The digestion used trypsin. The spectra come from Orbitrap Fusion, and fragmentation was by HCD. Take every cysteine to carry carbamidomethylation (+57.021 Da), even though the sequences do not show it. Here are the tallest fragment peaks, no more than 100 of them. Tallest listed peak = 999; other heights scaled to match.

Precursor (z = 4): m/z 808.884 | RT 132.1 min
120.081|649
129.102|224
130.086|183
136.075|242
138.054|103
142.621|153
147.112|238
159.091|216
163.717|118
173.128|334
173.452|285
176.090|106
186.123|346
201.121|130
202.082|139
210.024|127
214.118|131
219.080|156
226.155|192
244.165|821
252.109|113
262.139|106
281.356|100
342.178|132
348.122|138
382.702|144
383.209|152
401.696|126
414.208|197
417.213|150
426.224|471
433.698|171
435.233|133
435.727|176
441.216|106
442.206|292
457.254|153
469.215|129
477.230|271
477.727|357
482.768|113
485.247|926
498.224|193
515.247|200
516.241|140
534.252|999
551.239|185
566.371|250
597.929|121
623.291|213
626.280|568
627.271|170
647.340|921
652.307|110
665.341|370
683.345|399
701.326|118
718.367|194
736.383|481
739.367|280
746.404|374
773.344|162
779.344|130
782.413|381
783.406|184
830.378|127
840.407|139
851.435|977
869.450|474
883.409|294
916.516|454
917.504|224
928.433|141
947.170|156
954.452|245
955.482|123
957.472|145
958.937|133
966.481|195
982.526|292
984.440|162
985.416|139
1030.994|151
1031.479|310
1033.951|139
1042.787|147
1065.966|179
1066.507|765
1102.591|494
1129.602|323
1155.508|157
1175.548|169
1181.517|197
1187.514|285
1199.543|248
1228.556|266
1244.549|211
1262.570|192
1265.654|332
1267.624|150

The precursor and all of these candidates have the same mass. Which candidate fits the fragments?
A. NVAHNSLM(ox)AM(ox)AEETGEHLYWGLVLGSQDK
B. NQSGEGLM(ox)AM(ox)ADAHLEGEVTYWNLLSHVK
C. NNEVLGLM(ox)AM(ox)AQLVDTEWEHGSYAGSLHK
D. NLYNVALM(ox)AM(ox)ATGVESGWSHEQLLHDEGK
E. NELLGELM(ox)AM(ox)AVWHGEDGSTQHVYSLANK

Answer: A (NVAHNSLM(ox)AM(ox)AEETGEHLYWGLVLGSQDK). Matching the b and y ions to the spectrum gives 25 for A, 1 for B, 1 for C, 2 for D and 1 for E.

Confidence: 99%
Peak assignments: [(129.102, "y1-H2O"), (130.086, "y1-NH3"), (136.075, "Imm-Y"), (147.112, "y1"), (159.091, "Imm-W"), (186.123, "a2"), (202.082, "internal-NS"), (214.118, "b2"), (219.080, "internal-M(ox)A"), (252.109, "internal-HN"), (262.139, "y2"), (348.122, "internal-M(ox)AE"), (433.698, "b8-NH3++"), (442.206, "b8++"), (469.215, "b9-NH3++"), (477.230, "y4"), (477.727, "b9++"), (516.241, "y5-H2O"), (534.252, "y5"), (551.239, "b10++"), (623.291, "b6"), (647.340, "y6"), (718.367, "b7-H2O"), (736.383, "b7"), (746.404, "y7"), (851.435, "y15++"), (883.409, "b8"), (916.516, "y9"), (954.452, "b9"), (957.472, "y17-H2O++"), (966.481, "y17++"), (984.440, "b18++"), (1030.994, "y18++"), (1065.966, "b19++"), (1066.507, "y19++"), (1102.591, "y10"), (1155.508, "b11-NH3"), (1175.548, "y21++"), (1187.514, "b21++"), (1265.654, "y11")]